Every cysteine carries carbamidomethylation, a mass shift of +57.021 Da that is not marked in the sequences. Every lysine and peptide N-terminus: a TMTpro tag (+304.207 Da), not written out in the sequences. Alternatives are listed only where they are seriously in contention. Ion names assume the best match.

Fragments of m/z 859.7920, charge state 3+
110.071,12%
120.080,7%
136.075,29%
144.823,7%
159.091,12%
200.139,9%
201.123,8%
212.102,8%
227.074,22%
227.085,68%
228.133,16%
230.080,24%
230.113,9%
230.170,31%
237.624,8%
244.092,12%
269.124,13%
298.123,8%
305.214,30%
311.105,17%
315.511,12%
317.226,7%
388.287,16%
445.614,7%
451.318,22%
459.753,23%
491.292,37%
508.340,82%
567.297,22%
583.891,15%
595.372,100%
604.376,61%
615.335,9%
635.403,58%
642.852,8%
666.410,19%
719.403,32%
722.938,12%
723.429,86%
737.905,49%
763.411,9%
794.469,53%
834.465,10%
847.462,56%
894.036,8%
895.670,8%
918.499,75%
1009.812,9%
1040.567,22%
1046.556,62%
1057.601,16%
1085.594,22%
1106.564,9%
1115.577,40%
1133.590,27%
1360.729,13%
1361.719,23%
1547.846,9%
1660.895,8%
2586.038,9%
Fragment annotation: y1 +K at 451.318, y2 +G at 508.340, y3 +S at 595.372, y4 +A at 666.410, y5 +G at 723.429, y6 +A at 794.469, b1 +W at 491.292, b2 +I at 604.376, b3 +D at 719.403, b4 +Q at 847.462, b5 +A at 918.499, b6 +Q at 1046.556, b7 +S at 1133.590, y8-CH4SO at 1040.567, b7-H2O at 1115.577, int(LN-CO) at 200.139, int(SL) at 201.123, int(LN) at 228.133, int(DQ) at 244.092, int(YM[Oxidation]) at 311.105, imm Y at 136.075, imm W at 159.091, whole tag at 305.214
Putative peptide: WIDQAQSLNIYM[Oxidation]AGASGK
Est. probability: 99%
Formula: C102[13C]14H183N25[15N]4O34S | Matched intensity: 60% | Backbone bonds with an ion: 13 of 17 | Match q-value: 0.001 | Order not fixed by the main ion series: L8-M12

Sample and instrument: The sample was digested using trypsin. Acquired on Orbitrap Exploris 480. Fragment peaks have been charge-reduced to 1+ wherever their charge could be determined.